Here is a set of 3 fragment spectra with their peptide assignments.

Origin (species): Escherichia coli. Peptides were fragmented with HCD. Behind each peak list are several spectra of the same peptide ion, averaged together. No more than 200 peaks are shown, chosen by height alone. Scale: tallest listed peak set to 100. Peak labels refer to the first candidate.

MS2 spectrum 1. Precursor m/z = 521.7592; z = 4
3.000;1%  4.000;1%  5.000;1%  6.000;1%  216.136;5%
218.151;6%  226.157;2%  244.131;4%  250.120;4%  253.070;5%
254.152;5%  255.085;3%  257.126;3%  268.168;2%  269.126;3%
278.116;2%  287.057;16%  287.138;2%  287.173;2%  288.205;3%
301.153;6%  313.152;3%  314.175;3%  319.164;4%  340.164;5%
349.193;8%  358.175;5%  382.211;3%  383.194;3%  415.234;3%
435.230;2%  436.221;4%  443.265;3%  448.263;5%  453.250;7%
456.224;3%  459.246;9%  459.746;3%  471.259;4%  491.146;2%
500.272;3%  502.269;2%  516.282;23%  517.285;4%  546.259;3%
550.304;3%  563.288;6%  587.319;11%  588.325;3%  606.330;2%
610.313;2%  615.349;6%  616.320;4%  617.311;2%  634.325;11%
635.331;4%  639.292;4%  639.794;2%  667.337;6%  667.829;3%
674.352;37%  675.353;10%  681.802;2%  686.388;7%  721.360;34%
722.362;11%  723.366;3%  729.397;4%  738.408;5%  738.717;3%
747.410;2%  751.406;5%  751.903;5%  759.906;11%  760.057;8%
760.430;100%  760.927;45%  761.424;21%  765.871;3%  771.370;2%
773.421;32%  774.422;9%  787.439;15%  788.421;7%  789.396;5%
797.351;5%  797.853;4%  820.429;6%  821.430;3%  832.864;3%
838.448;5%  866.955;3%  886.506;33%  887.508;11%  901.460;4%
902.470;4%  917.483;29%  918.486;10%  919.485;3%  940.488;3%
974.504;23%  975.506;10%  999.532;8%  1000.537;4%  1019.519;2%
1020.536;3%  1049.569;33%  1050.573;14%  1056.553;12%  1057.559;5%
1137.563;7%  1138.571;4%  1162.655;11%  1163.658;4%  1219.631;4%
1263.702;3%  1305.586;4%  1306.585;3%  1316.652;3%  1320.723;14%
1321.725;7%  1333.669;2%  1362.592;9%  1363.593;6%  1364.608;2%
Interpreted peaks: 218.151: y_2 +AK, 349.193: y_3 +M, 448.263: y_4 +V, 563.288: y_5 +D, 634.325: y_6 +A, 721.360: y_7 +S, 820.429: y_8 +V, 917.483: y_9 +P, 459.246: y_9^2, 974.504: y_10 +G, 1137.563: y_11 +Y, 216.136: b_2 +SK, 287.173: b_3 +A, 415.234: b_5 +GA, 502.269: b_6 +S, 615.349: b_7 +L, 686.388: b_8 +A, 787.439: b_9 +T, 546.259: y_5-NH3, 616.320: y_6-H2O, 254.152: int(GPV), 287.138: int(AGAS), 459.746: y_9^2+i, 635.331: y_6+i, 722.362: y_7+i, 723.366: y_7+2i, 821.430: y_8+i, 918.486: y_9+i, 919.485: y_9+2i, 975.506: y_10+i, 1138.571: y_11+i
Peptide matches:
1. SKAGASLATC(cam)YGPVSADVMAK - very high
Calculated mass: 2083.0078 Da
Residues whose order the peaks leave open: S1-K2, G4-A5, A20-K21

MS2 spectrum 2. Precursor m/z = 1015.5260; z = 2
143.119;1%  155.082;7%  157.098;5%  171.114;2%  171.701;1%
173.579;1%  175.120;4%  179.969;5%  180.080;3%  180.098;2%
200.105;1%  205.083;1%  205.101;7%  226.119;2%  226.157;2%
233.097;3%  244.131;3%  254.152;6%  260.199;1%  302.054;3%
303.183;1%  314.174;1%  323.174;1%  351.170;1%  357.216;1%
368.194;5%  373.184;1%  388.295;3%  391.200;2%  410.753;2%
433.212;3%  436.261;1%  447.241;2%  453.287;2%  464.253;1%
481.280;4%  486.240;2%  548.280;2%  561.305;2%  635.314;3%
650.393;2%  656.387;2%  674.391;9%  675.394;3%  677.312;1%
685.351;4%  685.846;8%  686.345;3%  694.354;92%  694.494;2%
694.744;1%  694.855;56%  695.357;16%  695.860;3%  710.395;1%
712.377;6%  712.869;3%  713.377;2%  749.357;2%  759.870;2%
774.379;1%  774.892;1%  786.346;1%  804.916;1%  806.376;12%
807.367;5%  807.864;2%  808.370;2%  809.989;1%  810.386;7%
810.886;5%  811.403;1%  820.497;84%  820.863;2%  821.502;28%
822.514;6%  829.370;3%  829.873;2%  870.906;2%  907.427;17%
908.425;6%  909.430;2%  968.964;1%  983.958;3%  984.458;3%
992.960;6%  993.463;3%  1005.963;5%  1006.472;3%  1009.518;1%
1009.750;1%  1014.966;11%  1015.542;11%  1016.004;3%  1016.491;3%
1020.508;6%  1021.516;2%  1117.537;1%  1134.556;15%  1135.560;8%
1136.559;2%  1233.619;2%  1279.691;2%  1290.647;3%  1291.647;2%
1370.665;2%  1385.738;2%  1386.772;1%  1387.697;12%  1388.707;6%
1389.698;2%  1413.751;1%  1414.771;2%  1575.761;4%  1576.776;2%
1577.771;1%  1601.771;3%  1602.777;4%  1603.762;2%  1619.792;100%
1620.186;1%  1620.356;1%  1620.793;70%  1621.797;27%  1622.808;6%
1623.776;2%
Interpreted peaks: 175.120: y_1 +R, 303.183: y_2 +Q, 548.280: y_5 +TSG, 635.314: y_6 +S, 749.357: y_7 +N, 806.376: y_8 +G, 907.427: y_9 +T, 1020.508: y_10 +L, 1134.556: y_11 +N, 1233.619: y_12 +V, 1290.647: y_13 +G, 1387.697: y_14 +P, 694.354: y_14^2, 759.870: y_15^2 +M, 1619.792: y_16 +T, 810.386: y_16^2, 1117.537: y_11-NH3, 1370.665: y_14-NH3, 685.351: y_14-H2O^2, 685.846: y_14-NH3^2, 1601.771: y_16-H2O, 1602.777: y_16-NH3, 1015.542: precursor^2, 155.082: int(PG), 157.098: int(GV), 205.101: int(TM-CO), 233.097: int(TM), 254.152: int(PGV), 368.194: int(PGVN), 481.280: int(PGVNL), 686.345: y_14-NH3^2+i, 694.855: y_14^2+i, 695.357: y_14^2+2i, 695.860: y_14^2+3i, 807.367: y_8+i, 808.370: y_8+2i, 810.886: y_16^2+i, 908.425: y_9+i, 909.430: y_9+2i, 1021.516: y_10+i, 1135.560: y_11+i, 1136.559: y_11+2i, 1291.647: y_13+i, 1388.707: y_14+i, 1389.698: y_14+2i, 1603.762: y_16-NH3+i, 1620.793: y_16+i, 1621.797: y_16+2i, 1622.808: y_16+3i
Peptide matches:
1. (fo)-IIRTMPGVNLTGNSTSGQR - very high
Calculated mass: 2029.0375 Da
Residues whose order the peaks leave open: I1-R3, T15-G17

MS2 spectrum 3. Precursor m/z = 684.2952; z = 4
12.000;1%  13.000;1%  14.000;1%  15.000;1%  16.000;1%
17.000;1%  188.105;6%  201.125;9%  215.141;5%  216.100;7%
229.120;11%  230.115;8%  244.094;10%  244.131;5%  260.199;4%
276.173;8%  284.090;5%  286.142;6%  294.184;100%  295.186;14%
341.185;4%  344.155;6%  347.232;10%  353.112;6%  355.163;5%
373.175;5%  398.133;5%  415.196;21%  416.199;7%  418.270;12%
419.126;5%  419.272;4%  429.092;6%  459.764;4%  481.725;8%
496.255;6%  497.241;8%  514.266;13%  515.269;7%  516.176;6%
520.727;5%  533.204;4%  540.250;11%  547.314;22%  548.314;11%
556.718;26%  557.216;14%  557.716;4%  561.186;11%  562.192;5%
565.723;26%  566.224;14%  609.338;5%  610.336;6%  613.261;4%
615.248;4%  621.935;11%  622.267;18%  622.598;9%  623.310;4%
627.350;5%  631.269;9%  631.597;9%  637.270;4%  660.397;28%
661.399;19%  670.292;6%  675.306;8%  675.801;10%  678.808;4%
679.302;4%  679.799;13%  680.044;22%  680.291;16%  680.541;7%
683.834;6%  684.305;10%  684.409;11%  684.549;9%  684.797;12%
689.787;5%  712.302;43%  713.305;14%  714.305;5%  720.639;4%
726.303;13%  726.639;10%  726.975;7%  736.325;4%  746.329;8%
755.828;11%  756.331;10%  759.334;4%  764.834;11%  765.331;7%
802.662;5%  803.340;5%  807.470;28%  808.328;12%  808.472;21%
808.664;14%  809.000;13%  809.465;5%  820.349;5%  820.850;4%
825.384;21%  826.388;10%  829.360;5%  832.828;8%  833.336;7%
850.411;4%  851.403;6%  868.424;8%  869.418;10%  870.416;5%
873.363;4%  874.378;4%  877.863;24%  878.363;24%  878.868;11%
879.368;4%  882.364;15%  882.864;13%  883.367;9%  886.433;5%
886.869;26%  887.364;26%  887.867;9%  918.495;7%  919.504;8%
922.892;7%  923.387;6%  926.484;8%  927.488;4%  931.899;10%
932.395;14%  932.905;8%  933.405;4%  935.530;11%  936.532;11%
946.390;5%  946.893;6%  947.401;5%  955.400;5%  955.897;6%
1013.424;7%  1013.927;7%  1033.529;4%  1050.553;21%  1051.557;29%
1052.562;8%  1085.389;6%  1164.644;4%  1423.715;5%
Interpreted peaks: 294.184: y_2 +FK, 540.250: y_4 +MD, 712.302: y_6 +GD, 825.384: y_7 +L, 481.725: y_8^2 +H, 689.787: y_12^2, 746.329: y_13^2 +L, 922.892: y_16^2 +SD(k)I, 955.400: b_17^2, 276.173: y_2-H2O, 637.270: y_5-H2O, 284.090: b_3-H2O, 398.133: b_4-H2O, 759.334: b_7-H2O, 946.390: b_17-H2O^2, 679.799: precursor-H2O^4, 680.044: precursor-NH3^4, 684.305: precursor^4, 286.142: int(LGD), 419.126: int(GDMD), 295.186: y_2+i, 680.291: precursor-NH3^4+i, 680.541: precursor-NH3^4+2i, 684.549: precursor^4+i, 684.797: precursor^4+2i, 713.305: y_6+i, 714.305: y_6+2i, 826.388: y_7+i, 923.387: y_16^2+i, 946.893: b_17-H2O^2+i, 947.401: b_17-H2O^2+2i, 955.897: b_17^2+i
Peptide matches:
1. EGDNYVVLSDILGDEDHLGDMDFK, carrying a potassium ion in place of a proton (+37.956 Da) at an undetermined site - high